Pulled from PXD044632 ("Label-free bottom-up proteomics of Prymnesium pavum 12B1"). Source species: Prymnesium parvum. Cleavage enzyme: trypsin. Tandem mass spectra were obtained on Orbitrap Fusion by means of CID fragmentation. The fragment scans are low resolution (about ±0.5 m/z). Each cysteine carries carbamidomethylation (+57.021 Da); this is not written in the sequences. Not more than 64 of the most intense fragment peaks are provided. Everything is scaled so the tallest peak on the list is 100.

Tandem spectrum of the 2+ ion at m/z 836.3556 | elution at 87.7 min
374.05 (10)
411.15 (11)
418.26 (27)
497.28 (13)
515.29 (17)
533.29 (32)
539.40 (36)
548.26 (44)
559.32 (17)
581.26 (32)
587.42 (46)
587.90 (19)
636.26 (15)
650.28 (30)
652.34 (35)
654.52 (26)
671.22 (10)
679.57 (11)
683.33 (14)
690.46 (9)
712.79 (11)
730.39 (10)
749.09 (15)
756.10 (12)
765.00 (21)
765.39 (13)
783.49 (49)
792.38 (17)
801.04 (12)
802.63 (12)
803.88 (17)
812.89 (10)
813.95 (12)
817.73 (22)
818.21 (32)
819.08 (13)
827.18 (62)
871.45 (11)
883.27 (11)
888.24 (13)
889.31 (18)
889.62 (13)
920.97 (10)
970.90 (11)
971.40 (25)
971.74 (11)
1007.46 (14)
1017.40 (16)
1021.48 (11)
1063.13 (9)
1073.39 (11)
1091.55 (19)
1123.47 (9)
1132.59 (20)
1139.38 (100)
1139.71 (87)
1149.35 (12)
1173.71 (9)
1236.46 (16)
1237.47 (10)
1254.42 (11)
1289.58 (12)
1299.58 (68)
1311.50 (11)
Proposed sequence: AATECPAGMMAYGWR
Probability correct: 0.99
Other candidates: n/a
Formula: C71H106N20O21S3
Theoretical neutral mass: 1670.7004 Da
Precursor mass error: -2.2 ppm
Matched intensity: 46%
Backbone bonds with an ion: 9 of 14
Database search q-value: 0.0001
Precursor neutral mass: 1670.697 Da
Residues the ladder does not order: A2-E4, P6-A7, G8-M9, W14-R15
Fragment matches:
374.05 (10) [?]
411.15 (11) [?]
418.26 (27) [y3]
497.28 (13) [?]
515.29 (17) [b5-H2O]
533.29 (32) [b5]
539.40 (36) [?]
548.26 (44) [?]
559.32 (17) [?]
581.26 (32) [y4]
587.42 (46) [?]
587.90 (19) [?]
636.26 (15) [?]
650.28 (30) [y11^2+]
652.34 (35) [y5]
654.52 (26) [?]
671.22 (10) [?]
679.57 (11) [?]
683.33 (14) [b7-H2O]
690.46 (9) [?]
712.79 (11) [?]
730.39 (10) [?]
749.09 (15) [?]
756.10 (12) [?]
765.00 (21) [?]
765.39 (13) [y6-H2O or y13^2+]
783.49 (49) [y6]
792.38 (17) [?]
801.04 (12) [y14^2+]
802.63 (12) [?]
803.88 (17) [?]
812.89 (10) [?]
813.95 (12) [?]
817.73 (22) [?]
818.21 (32) [?]
819.08 (13) [?]
827.18 (62) [prec-H2O^2+]
871.45 (11) [b9-H2O]
883.27 (11) [?]
888.24 (13) [?]
889.31 (18) [b9]
889.62 (13) [?]
920.97 (10) [?]
970.90 (11) [?]
971.40 (25) [y8]
971.74 (11) [?]
1007.46 (14) [?]
1017.40 (16) [?]
1021.48 (11) [?]
1063.13 (9) [?]
1073.39 (11) [b11-H2O]
1091.55 (19) [b11]
1123.47 (9) [?]
1132.59 (20) [?]
1139.38 (100) [y10]
1139.71 (87) [?]
1149.35 (12) [?]
1173.71 (9) [?]
1236.46 (16) [b12-H2O]
1237.47 (10) [b12-H2O M+1]
1254.42 (11) [b12]
1289.58 (12) [?]
1299.58 (68) [y11]
1311.50 (11) [b13]